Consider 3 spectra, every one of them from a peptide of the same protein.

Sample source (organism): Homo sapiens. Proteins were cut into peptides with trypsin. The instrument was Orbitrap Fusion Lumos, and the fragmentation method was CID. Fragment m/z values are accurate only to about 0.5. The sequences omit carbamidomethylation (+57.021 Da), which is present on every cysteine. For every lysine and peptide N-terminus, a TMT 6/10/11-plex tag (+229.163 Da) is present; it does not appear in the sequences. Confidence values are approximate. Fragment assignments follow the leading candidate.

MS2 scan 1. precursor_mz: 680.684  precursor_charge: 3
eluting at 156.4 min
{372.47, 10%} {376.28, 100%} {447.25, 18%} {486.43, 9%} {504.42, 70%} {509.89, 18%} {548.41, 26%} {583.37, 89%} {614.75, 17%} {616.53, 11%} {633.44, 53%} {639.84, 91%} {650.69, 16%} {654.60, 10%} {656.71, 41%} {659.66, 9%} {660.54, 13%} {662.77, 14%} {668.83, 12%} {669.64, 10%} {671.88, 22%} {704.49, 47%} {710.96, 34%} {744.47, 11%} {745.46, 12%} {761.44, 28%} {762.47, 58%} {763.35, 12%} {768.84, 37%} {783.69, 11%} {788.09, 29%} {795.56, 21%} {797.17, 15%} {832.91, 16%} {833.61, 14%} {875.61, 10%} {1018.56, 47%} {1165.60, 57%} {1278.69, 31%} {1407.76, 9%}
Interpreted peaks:
376.28 y1
504.42 y2
633.44 y3
762.47 y4
875.61 y5
1018.56 b7
509.89 b7++
1165.60 b8
583.37 b8++
1278.69 b9
639.84 b9++
1407.76 b10
704.49 b10++
768.84 b11++
832.91 b12++
486.43 y2-H2O
744.47 y4-H2O
745.46 y4-NH3
763.35 y4 13C
Call: MADNLDEFIEEQK (0.99)

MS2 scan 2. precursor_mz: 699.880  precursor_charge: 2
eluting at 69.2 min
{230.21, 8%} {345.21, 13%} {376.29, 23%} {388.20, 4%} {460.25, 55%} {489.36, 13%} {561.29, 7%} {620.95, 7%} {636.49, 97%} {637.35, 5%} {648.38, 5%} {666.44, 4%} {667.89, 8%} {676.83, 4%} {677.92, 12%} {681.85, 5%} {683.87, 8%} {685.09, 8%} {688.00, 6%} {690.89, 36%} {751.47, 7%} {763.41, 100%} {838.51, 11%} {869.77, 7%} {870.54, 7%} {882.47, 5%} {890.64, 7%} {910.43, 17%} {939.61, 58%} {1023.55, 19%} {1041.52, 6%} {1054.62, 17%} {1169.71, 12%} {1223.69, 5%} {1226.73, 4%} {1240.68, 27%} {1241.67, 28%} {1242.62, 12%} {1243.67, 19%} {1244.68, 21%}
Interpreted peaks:
376.29 y1
489.36 y2
636.49 y3
751.47 y4
838.51 y5
939.61 y6
1054.62 y7
345.21 b1
460.25 b2
561.29 b3
648.38 b4
763.41 b5
910.43 b6
1023.55 b7
882.47 a6
690.89 parent-H2O++
637.35 y3 13C
Call: DDTSDFLK (0.99)

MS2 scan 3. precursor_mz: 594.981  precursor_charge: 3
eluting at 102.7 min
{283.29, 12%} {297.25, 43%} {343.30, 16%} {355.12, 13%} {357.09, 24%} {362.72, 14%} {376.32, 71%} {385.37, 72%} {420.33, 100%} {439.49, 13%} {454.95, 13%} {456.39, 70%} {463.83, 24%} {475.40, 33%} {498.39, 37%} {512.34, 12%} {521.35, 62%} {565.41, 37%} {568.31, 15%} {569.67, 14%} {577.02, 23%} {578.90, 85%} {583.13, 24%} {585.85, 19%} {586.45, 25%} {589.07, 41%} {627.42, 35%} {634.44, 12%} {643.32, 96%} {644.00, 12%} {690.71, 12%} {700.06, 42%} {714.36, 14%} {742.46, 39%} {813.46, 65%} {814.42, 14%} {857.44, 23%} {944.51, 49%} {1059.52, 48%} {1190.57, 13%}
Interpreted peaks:
385.37 y3
498.39 y4
627.42 y5
742.46 y6
857.44 y7
944.51 y8
1059.52 y9
1190.57 y10
343.30 b1
456.39 b2
297.25 b3++
521.35 b7++
578.90 b8++
643.32 b9++
700.06 b10++
454.95 b6-H2O++
512.34 b7-H2O++
634.44 b9-H2O++
565.41 a3
362.72 b4++ or y6-H2O++
463.83 b6++ or y8-H2O++
589.07 parent-H2O+++
Call: LLHMDSDDEIPIR (0.99)

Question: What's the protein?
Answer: Centrosome and spindle pole-associated protein 1 (CSPP1, Q1MSJ5).

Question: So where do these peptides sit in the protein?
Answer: MADNLDEFIEEQK (37-49), LLHMDSDDEIPIR (961-973), DDTSDFLK (1085-1092).

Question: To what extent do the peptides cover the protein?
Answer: 34 of the 1256 residues, or 3%.